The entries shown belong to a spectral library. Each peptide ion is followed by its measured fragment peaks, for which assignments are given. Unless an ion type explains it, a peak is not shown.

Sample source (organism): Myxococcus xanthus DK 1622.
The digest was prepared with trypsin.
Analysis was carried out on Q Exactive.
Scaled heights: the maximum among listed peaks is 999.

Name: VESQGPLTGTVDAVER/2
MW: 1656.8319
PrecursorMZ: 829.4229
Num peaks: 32
171.113 59 int AV
175.119 476 y1
199.072 59 int ES-H2O
201.124 460 a2
216.098 253 int SQ
217.082 61 int ES
229.118 561 b2
240.134 162 int GTV-H2O
258.145 57 int GTV
273.119 87 int SQG
298.141 83 b3-H2O
300.154 64 int AVE
304.161 161 y2
316.150 85 b3
426.196 62 b4-H2O
474.267 314 y4
501.230 62 b5
570.304 57 y11-H2O 2+
579.312 165 y11 2+
589.293 183 y5
662.843 56 y13-H2O 2+
663.344 67 y13-NH3 2+
688.366 82 y6
789.406 171 y7
846.431 979 y8
947.482 741 y9
1060.568 93 y10
1157.614 973 y11
1214.640 999 y12
1342.697 78 y13
1429.725 62 y14
1430.728 68 y14 isotope
How sure: secure

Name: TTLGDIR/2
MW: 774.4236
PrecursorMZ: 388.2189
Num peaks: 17
74.061 287 a1
86.097 381 L/I immonium
158.092 18 y1-NH3
175.107 404 a2
175.119 127 y1
185.092 135 b2-H2O
203.103 218 b2
271.176 64 y2-NH3
286.140 17 int LGD
288.203 999 y2
298.175 18 b3-H2O
403.232 12 y3
443.226 15 y4-NH3
460.252 251 y4
556.312 14 y5-NH3
573.335 387 y5
674.384 67 y6
How sure: secure

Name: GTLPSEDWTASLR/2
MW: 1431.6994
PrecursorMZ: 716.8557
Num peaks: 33
102.056 40 E immonium
141.066 75 b2-H2O
157.097 147 int PS-CO
159.077 59 b2
159.091 22 W immonium
167.081 52 int PS-H2O
173.093 25 int TA
175.119 194 y1
183.150 50 int LP-CO
185.092 228 int PS
201.124 46 int SL
211.144 24 int LP
217.082 81 int SE
254.150 294 b3-H2O
272.160 23 b3
288.204 80 y2
296.125 94 int PSE-H2O
314.136 83 int PSE
375.236 118 y3
429.162 213 int PSED
446.271 106 y4
547.320 207 y5
572.277 96 y10-H2O 2+
581.280 792 y10 2+
637.824 86 y11 2+
733.398 353 y6
848.427 278 y7
959.450 26 y8-H2O
977.470 271 y8
1046.482 41 y9-H2O
1064.499 504 y9
1143.537 41 y10-H2O
1161.554 999 y10
How sure: secure